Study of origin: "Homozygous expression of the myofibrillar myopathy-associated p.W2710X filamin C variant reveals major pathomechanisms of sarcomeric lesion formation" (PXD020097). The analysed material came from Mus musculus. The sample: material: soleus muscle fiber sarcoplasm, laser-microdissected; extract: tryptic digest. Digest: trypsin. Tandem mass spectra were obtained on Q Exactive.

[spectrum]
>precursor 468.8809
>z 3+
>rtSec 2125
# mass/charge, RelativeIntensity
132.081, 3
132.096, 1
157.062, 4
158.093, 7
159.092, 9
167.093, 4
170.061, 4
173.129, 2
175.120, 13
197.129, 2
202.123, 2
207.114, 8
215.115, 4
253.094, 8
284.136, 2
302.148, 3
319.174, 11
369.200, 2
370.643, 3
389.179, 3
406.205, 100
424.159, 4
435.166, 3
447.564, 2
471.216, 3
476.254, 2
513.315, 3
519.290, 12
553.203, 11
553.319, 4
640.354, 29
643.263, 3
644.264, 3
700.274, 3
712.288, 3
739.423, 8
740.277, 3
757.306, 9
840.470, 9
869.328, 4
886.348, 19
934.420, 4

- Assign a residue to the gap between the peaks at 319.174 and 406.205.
  The two peaks differ by 87.031; this matches serine (S), residue mass 87.032.

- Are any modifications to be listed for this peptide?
  No, there is none to report.

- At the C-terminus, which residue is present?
  Residue: arginine (R).

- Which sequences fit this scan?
    WFHDGNEISSGR	very high, 99%

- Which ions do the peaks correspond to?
  158.09	y1-NH3
159.09	imm W
175.12	y1
215.12	y2-NH3
253.09	HD internal
302.15	y3-NH3
319.17	y3
370.64	b6-NH3^2
389.18	y4-NH3
406.21	y4
424.16	HDGN internal
435.17	b7-NH3^2
471.22	b3
519.29	y5
643.26	b5
740.28	b6-NH3
757.31	b6
869.33	b7-NH3
886.35	b7
934.42	y9

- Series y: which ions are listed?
  y1, y3, y4, y5 and y9.

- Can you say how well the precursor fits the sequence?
  The calculated value is m/z 468.8812, and the resulting error is -0.7 ppm.